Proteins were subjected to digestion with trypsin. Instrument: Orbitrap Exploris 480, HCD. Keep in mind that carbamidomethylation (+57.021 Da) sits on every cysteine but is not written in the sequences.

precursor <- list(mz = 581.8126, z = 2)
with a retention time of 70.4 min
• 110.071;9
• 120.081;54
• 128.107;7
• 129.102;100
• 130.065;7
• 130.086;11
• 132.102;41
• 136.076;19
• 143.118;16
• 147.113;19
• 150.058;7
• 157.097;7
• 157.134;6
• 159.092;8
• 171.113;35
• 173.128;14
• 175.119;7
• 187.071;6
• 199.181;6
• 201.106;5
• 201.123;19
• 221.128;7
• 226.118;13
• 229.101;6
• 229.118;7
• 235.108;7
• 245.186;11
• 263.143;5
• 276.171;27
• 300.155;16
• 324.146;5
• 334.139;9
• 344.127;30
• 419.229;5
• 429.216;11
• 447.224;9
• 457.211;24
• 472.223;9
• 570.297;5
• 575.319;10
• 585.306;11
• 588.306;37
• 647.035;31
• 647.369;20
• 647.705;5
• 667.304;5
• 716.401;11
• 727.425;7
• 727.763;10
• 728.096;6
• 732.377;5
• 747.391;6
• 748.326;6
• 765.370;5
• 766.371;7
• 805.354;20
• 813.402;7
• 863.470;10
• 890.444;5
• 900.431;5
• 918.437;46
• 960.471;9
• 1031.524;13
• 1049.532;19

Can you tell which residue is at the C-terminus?
Leucine or isoleucine (L/I).

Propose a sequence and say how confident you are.
IGEFKPMDLL
Reliability: 0.99

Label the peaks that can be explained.
120.08	imm. F
132.10	y1
143.12	a2
171.11	b2
245.19	y2
300.16	b3
334.14	int GEF
344.13	int PMD
419.23	a4
429.22	b4-18
447.22	b4
457.21	int PMDL
472.22	int KPMD
570.30	y5-18
575.32	b5
588.31	y5
716.40	y6
863.47	y7
890.44	a8
900.43	b8-18
918.44	b8
1031.52	b9
1049.53	y9